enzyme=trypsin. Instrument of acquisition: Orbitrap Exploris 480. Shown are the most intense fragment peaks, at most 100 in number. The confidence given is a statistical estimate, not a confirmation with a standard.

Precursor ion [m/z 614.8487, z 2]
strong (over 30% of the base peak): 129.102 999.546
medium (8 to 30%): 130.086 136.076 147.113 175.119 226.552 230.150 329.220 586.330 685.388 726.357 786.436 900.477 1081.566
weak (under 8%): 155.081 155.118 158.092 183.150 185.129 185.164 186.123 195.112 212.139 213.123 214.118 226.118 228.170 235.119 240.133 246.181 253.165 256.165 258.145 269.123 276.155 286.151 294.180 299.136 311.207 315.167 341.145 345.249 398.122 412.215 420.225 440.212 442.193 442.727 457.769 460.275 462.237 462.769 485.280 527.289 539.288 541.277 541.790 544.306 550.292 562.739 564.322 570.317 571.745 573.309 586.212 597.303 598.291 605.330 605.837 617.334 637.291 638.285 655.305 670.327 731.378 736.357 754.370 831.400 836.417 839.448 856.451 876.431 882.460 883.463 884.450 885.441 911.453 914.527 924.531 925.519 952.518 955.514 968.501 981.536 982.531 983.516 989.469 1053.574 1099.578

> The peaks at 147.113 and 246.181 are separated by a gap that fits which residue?
A residue mass of 99.068, that of valine (V), matches the observed gap of 99.068.

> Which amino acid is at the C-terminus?
Lysine, symbol K.

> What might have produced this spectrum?
  TKVNTPQDVVK (high)

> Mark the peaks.
y1-H2O = 129.102; y9 = 999.546; b2 = 230.150; y6 = 685.388; y1 = 147.113; y8 = 900.477; b3 = 329.220; y1-NH3 = 130.086; y7 = 786.436; b2-H2O = 212.139; y2 = 246.181; internal PQDV = 440.212; internal PQD = 341.145; b8 = 884.450; b9 = 983.516; b3-H2O = 311.207; precursor-H2O^2 = 605.837; y10^2 = 564.322; y9-H2O isotope = 982.531; y9-H2O = 981.536; y8-H2O = 882.460; y3 = 345.249; y4 = 460.275; internal VNTP = 412.215; b5 = 544.306; b8^2 = 442.727; b2-NH3 = 213.123; internal VNT = 315.167; y2-H2O = 228.170; b10^2 = 541.790; a8 = 856.451; a9 = 955.514; internal TPQD = 442.193

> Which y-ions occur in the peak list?
y1, y2, y3, y4, y6, y7, y8, y9 and y10.

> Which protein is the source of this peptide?
2-oxoacid:ferredoxin oxidoreductase, beta subunit (Ferpe_0350, H9UAE8), residues 178 to 188.